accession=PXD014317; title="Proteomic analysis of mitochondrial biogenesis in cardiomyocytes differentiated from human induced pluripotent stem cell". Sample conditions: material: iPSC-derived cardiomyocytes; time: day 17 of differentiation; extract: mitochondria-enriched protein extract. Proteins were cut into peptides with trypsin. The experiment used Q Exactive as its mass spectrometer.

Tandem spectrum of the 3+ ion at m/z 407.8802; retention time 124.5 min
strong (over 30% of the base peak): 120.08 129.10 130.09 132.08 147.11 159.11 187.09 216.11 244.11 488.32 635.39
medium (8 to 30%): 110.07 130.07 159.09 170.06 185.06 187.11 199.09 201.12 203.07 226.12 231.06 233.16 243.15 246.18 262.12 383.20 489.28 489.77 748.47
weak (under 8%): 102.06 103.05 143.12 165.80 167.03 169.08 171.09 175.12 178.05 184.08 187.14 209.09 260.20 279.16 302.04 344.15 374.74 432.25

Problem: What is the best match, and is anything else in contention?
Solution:
* GWDDLFNKVK [99%]

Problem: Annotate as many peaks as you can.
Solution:
- F immonium, 120.08
- y1-H2O, 129.10
- y1-NH3, 130.09
- y1, 147.11
- W immonium, 159.09
- int. DD-CO, 203.07
- a2, 216.11
- int. DD, 231.06
- int. NK, 243.15
- b2, 244.11
- y2, 246.18
- int. FN, 262.12
- int. DDL, 344.15
- y6^2, 374.74
- y7^2, 432.25
- y4, 488.32
- y8^2, 489.77
- y5, 635.39
- y6, 748.47

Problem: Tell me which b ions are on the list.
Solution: b2.

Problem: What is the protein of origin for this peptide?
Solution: Cytoplasmic dynein 1 heavy chain 1 (DYNC1H1, Q14204, Homo sapiens), residues 1489 to 1498 (not unique: other genes encoding it, 1).

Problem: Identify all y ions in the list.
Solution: y1, y2, y4, y5, y6, y7 and y8.

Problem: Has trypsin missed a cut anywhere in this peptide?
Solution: 1 (after K8).